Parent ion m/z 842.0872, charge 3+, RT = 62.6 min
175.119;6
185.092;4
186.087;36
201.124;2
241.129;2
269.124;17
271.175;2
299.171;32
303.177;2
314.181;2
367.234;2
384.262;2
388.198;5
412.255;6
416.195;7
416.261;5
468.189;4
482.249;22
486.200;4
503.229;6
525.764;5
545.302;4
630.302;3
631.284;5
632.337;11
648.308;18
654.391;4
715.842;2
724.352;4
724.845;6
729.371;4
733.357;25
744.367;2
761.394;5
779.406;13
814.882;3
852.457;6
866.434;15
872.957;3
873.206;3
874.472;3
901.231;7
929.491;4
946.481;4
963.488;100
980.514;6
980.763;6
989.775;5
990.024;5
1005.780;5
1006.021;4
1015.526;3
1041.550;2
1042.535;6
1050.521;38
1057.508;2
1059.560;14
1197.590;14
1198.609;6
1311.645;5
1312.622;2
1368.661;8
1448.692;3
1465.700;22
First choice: ANLIK[+114.0429]ANGYPGNFSPSFSELQR (99%)
Mods: a diglycine remnant of ubiquitin on K5 | Formula: C112H170N32O35 | Theoretical neutral mass: 2523.2506 Da | Share of listed intensity explained: 77% | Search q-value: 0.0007 | Taxon: Mus musculus | Observed mass: 2523.240 Da | Residues the ladder does not order: A1-N2, A6-G8
Peak labels:
- 175.119: y(1)
- 303.177: y(2)
- 416.261: y(3)
- 545.302: y(4)
- 632.337: y(5)
- 779.406: y(6)
- 866.434: y(7)
- 963.488: y(8)
- 482.249: y(8)++
- 1050.521: y(9)
- 525.764: y(9)++
- 1197.590: y(10)
- 1311.645: y(11)
- 1368.661: y(12)
- 1465.700: y(13)
- 733.357: y(13)++
- 814.882: y(14)++
- 186.087: b(2)
- 299.171: b(3)
- 412.255: b(4)
- 654.391: b(5)
- 1059.560: b(9)
- 761.394: y(6)-H2O
- 1448.692: y(13)-NH3
- 724.352: y(13)-H2O++
- 724.845: y(13)-NH3++
- 1041.550: b(9)-H2O
- 1042.535: b(9)-NH3
- 271.175: a(3)
- 384.262: a(4)
- 185.092: internal SP
- 269.124: internal PGN
- 314.181: internal K[+114.0429]A
- 416.195: internal PGNF

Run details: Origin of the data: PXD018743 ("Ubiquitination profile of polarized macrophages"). Species of origin: Mus musculus. Sample details: material: macrophages; treatment: lipopolysaccharide; extract: K-ε-GG ubiquitin remnant peptide enrichment. Protease for the digest: trypsin. Spectra from Q Exactive, fragmentation method HCD.